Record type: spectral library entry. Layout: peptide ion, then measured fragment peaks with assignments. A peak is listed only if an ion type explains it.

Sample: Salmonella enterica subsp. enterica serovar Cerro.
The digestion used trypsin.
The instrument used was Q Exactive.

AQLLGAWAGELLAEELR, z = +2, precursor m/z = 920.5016
200.103 <100> "b2+"
1414.730 <89> "y13+"
1286.672 <75> "y11+"
1100.594 <74> "y10+"
313.187 <73> "b3+"
1029.556 <68> "y9+"
1527.821 <26> "y14+"
1357.713 <24> "y12+"
183.076 <18> "b2-NH3+"
288.203 <18> "y2+"
617.324 <17> "y5+"
843.496 <17> "y7+"
175.119 <16> "y1+"
1640.901 <14> "y15+"
466.264 <12> "b5-NH3+"
730.412 <11> "y6+"
242.150 <11> "internal QL"
417.244 <10> "y3+"
355.234 <9> "internal QLL"
199.181 <9> "internal LL-CO"
972.529 <9> "y8+"
546.288 <8> "y4+"
159.092 <7> "W immonium"
227.175 <7> "internal LL"
284.197 <7> "internal LLG"
426.269 <7> "b4+"
554.329 <6> "b6+"
386.180 <5> "internal GAWA"
740.410 <5> "b7+"
537.306 <5> "b6-NH3+"
811.444 <5> "b8+"
258.124 <4> "internal AW"
315.142 <4> "internal GAW"
Conf.: firm, 99%

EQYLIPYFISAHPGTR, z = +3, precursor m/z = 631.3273
136.076 <100> "Y immonium"
403.161 <88> "b3-H2O+"
725.367 <84> "y7+"
261.123 <69> "internal PY"
233.129 <57> "internal PY-CO"
985.521 <56> "y9+"
430.241 <55> "y4+"
838.450 <52> "y8+"
623.322 <50> "y11++"
201.123 <50> "internal IS"
240.098 <49> "b2-H2O+"
408.191 <48> "internal PYF"
175.119 <40> "y1+"
258.107 <38> "b2+"
249.160 <32> "internal YL-CO"
1245.635 <29> "y11+"
567.300 <28> "y5+"
254.150 <26> "internal ISA-H2O"
272.159 <26> "internal ISA"
277.154 <25> "internal YL"
638.335 <22> "y6+"
1148.581 <18> "y10+"
516.245 <16> "b4-H2O+"
421.172 <14> "b3+"
211.144 <12> "internal IP"
183.149 <12> "internal IP-CO"
521.276 <11> "internal IPYF"
Conf.: firm, 99%

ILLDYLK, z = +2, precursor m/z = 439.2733
86.097 <100> "L/I immonium"
199.180 <24> "a2+"
136.076 <15> "Y immonium"
392.181 <9> "internal LDY"
227.175 <8> "b2+"
147.113 <7> "y1+"
260.197 <6> "y2+"
423.260 <6> "y3+"
342.203 <4> "internal LLD"
129.102 <4> "y1-H2O+"
130.086 <3> "y1-NH3+"
538.285 <3> "y4+"
229.118 <2> "internal LD"
84.081 <2> "K-NH3 immonium"
279.097 <2> "internal DY"
505.267 <2> "internal LLDY"
251.103 <2> "internal DY-CO"
Conf.: good, 95%

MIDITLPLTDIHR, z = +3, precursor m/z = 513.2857
217.137 <100> "a2+"
851.473 <81> "y7+"
312.154 <40> "internal DIT-H2O"
201.123 <37> "internal ID-CO"
641.336 <34> "y5+"
330.166 <26> "internal DIT"
426.238 <26> "y7++"
229.118 <26> "internal ID"
175.119 <22> "y1+"
425.264 <21> "y3+"
183.149 <17> "internal LP-CO"
360.158 <16> "b3+"
187.144 <16> "internal IT-CO"
754.420 <14> "y6+"
245.132 <12> "b2+"
540.290 <10> "y4+"
211.144 <9> "internal LP"
215.139 <9> "internal IT"
197.129 <9> "internal IT-H2O"
1065.607 <8> "y9+"
417.234 <7> "y7-H2O++"
110.072 <6> "H immonium"
964.552 <6> "y8+"
443.251 <6> "internal IDIT"
833.466 <5> "y7-H2O+"
834.454 <4> "y7-NH3+"
556.276 <4> "b5-H2O+"
295.153 <4> "y2-NH3+"
574.290 <3> "b5+"
321.172 <2> "y5++"
677.361 <2> "internal PLTDIH"
669.364 <2> "b6-H2O+"
342.204 <2> "internal IDI"
473.242 <2> "b4+"
158.092 <2> "y1-NH3+"
624.309 <2> "y5-NH3+"
523.266 <2> "y4-NH3+"
482.781 <2> "y8++"
408.234 <2> "y3-NH3+"
Conf.: firm, 99%